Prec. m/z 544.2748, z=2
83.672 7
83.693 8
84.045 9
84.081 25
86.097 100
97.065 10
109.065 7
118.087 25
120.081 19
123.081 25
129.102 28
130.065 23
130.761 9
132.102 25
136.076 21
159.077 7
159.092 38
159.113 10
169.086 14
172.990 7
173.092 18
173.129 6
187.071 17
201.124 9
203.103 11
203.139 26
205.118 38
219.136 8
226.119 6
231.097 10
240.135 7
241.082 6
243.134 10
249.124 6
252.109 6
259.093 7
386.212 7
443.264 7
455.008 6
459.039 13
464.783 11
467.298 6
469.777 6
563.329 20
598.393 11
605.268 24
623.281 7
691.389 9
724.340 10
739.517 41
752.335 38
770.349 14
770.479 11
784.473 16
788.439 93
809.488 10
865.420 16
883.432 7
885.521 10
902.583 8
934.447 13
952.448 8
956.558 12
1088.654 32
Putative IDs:
1) EEINHFLSV, 99%
Modifications: none | Formula: C49H74N12O16 | Calculated monoisotopic mass: 1086.5346 Da | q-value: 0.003 | Order taken from the database: I3-H5
Ions assigned: immonium E-H2O at 84.045, immonium L/I at 86.097, y1 at 118.087, immonium F at 120.081, y2 at 205.118, a2 at 231.097, b2-H2O at 241.082, b2 at 259.093, b5-H2O at 605.268, b5 at 623.281, b6-H2O at 752.335, b6 at 770.349, b7-H2O at 865.420, b7 at 883.432, b8-H2O at 952.448

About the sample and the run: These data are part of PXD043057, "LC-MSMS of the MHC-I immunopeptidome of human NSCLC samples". Material from Homo sapiens was analysed. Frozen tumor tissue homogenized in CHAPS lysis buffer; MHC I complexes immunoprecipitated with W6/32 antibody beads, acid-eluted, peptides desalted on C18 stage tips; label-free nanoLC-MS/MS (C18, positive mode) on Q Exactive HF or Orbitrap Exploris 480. Recorded for this sample: material: lung tumor tissue; clinical group: non-small cell lung carcinoma; extract: MHC class I immunoprecipitation (W6/32), eluted peptides. These are peptides measured without any protease digest.